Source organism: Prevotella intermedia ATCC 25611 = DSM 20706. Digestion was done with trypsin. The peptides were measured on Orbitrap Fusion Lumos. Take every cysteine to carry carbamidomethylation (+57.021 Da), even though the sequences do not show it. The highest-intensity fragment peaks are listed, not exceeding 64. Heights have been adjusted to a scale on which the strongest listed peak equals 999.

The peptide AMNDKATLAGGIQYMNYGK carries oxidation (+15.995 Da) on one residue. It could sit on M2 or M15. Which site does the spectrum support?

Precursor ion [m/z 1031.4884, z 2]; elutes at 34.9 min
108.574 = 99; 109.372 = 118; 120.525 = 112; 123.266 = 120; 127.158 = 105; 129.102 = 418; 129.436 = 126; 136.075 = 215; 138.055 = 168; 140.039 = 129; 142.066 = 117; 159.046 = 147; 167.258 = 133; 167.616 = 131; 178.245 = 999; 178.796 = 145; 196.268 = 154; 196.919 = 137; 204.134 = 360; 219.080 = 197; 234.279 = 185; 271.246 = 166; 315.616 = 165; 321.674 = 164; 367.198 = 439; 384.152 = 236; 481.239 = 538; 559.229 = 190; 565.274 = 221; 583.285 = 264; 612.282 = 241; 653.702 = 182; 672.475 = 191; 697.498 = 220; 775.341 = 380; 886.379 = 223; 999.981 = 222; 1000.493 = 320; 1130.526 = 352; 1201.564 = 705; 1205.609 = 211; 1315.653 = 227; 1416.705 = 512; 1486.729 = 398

Localization to M2 is in line with y6 at 775.341, y11 at 1201.564 and y14 at 1486.729; localization to M15 is not. The site is M2, and the peptide is written AM[Oxidation]NDKATLAGGIQYMNYGK.

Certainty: high
Peak identities: y1-18 129.102 | immonium Y 136.075 | y2 204.134 | b2 219.080 | y3 367.198 | b4-64 384.152 | y4 481.239 | b6-64 583.285 | y5 612.282 | y6 775.341 | y7-17 886.379 | y10 1130.526 | y11 1201.564 | y14 1486.729